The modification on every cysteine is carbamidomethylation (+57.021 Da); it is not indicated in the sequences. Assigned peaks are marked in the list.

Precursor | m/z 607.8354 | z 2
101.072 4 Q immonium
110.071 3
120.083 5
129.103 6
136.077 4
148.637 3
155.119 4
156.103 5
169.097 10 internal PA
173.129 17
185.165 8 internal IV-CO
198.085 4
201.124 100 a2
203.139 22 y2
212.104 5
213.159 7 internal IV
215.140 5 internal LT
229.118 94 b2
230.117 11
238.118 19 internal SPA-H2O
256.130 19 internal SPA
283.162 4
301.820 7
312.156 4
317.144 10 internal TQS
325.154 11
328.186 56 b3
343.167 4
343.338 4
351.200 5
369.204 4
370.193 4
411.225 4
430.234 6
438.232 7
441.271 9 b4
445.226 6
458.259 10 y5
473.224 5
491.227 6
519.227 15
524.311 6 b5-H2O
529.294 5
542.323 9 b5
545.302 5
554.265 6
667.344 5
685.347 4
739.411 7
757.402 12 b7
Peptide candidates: {"DIVLTQSPASLA": "99%"}
Mods: none
Elemental formula: C53H91N13O19
Calculated monoisotopic mass: 1213.6554 Da
Share of listed intensity explained: 67%
Bonds covered: 6 of 11
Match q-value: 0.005

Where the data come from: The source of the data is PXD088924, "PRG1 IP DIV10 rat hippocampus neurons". Sample organism: Rattus norvegicus. Recorded for this sample: material: primary hippocampal neurons, immunoprecipitate; time: 10 days in vitro. The protein sample was treated with trypsin for digestion. Source instrument: Q Exactive HF-X. The software merged each recognised isotope cluster into one peak at charge 1.